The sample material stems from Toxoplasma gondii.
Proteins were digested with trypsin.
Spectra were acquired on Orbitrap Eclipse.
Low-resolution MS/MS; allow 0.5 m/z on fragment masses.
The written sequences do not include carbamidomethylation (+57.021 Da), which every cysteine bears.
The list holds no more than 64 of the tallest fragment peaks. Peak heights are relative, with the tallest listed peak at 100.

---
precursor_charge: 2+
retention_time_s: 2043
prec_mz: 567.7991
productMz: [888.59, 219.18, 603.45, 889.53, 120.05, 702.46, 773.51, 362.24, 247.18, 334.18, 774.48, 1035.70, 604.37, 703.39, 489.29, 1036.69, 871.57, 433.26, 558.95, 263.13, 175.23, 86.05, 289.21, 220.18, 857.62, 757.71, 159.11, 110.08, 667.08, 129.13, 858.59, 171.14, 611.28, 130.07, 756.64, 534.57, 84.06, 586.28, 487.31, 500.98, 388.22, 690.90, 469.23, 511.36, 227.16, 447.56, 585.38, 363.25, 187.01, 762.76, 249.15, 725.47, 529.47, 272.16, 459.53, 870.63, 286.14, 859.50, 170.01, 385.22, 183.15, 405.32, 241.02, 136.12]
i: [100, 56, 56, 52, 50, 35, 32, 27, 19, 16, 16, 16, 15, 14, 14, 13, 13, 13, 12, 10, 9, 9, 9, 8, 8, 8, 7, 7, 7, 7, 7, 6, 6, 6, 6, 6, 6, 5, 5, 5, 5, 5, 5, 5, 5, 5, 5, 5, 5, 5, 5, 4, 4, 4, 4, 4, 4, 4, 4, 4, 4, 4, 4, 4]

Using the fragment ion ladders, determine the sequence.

Since the precursor at m/z 567.7991 has charge 2+, its neutral mass is 1133.584 Da.

y ions, from the C-terminus, starting at water plus a proton (19.018):
y1 175.23: +156.21 = R
y2 289.21: +113.98 = N
y3 388.22: +99.01 = V
y4 489.29: +101.07 = T
y5 603.45: +114.16 = N
y6 702.46: +99.01 = V
y7 773.51: +71.05 = A
y8 888.59: +115.08 = D
y9 1035.70: +147.11 = F
From: last y ion; to: whole peptide (MH+); difference: 98.89 = V

b fragments, read from the N-terminus, starting with one proton (1.007):
b2 247.18: +246.17 = maybe D + M, or F + V, or M(+15.99) + V; order not shown
b3 362.24: +115.06 = D
b4 433.26: +71.02 = A

With a calculated mass of 1133.583 Da, VFDAVNTVNR is the matched peptide.

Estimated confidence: 99%
Assigned peaks: 120.05 is Imm-F, 175.23 is y1, 219.18 is a2, 247.18 is b2, 272.16 is y2-NH3, 289.21 is y2, 334.18 is a3, 362.24 is b3, 363.25 is b3 iso1, 388.22 is y3, 405.32 is a4, 433.26 is b4, 489.29 is y4, 558.95 is prec-H2O^2, 585.38 is y5-H2O, 586.28 is y5-NH3, 603.45 is y5, 604.37 is y5 iso1, 702.46 is y6, 703.39 is y6 iso1, 773.51 is y7, 774.48 is y7 iso1, 871.57 is y8-NH3, 888.59 is y8, 889.53 is y8 iso1, 1035.70 is y9, 1036.69 is y9 iso1